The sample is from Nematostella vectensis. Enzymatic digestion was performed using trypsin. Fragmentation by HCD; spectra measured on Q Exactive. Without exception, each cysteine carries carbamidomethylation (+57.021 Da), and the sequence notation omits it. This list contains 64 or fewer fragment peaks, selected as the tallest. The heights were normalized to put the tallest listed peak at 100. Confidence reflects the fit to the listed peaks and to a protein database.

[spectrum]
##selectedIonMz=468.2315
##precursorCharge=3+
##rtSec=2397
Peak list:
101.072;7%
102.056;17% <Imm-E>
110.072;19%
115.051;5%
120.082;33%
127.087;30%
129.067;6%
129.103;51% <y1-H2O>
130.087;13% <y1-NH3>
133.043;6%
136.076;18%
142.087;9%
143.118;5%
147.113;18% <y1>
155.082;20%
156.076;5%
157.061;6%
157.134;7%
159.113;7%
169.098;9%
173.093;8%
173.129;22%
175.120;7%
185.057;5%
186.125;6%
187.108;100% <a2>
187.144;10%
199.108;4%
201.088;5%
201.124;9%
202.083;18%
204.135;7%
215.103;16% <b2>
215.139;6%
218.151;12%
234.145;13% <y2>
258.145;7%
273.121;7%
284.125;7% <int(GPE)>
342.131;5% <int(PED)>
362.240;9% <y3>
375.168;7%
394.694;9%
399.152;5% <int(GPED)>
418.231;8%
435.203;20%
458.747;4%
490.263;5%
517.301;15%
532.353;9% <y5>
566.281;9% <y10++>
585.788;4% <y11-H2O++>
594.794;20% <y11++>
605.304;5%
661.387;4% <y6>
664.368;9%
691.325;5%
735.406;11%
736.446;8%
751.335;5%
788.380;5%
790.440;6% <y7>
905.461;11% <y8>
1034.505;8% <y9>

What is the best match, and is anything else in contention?
DVGPEDEEGIKSK (0.99)

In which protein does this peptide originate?
PCI domain-containing protein (NEMVEDRAFT_v1g219029, A7SXG5), residues 30 to 42.

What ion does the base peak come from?
Ion a2 is the peak at m/z 187.108: the first 2 residues (DV), charge 1+, minus CO.

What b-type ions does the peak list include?
b2.

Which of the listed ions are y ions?
y1, y2, y3, y5, y6, y7, y8, y9, y10 and y11.